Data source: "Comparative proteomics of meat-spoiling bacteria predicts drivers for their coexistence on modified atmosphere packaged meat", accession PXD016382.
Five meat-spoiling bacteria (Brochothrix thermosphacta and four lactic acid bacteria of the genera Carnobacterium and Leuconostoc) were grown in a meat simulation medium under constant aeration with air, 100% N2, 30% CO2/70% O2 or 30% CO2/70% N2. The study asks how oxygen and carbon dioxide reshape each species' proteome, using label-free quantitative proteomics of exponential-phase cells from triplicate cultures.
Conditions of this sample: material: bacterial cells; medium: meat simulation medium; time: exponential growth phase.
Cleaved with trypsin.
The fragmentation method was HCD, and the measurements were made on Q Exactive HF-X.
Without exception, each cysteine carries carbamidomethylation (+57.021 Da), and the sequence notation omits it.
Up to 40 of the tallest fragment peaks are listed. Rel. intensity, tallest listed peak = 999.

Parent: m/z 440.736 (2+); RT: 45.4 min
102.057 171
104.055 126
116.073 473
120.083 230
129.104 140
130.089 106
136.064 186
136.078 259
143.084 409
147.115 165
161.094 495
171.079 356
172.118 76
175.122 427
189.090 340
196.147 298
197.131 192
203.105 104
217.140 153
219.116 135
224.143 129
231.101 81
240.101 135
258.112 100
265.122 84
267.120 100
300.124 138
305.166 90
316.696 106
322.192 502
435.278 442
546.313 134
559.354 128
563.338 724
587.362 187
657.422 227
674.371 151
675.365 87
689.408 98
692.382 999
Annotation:
- 692.382: y5
- 563.338: y4
- 322.192: y2
- 161.094: a2
- 435.278: y3
- 175.122: y1
- 171.079: b2-H2O
- 189.090: b2
- 120.083: imm F
- 102.057: imm E
- 674.371: y5-H2O
- 300.124: b3-H2O
- 240.101: int. EQ-H2O
- 546.313: y4-NH3
- 203.105: int. TE-CO
- 258.112: int. EQ
- 305.166: y2-NH3
- 231.101: int. TE
Top candidate: STEQIFR
ID confidence: confident
Chemical formula: C38H61N11O13
Intensity explained: 59%
Observed mass: 879.457 Da
Termini: one end was not made by the enzyme
Order taken from the database: S1-T2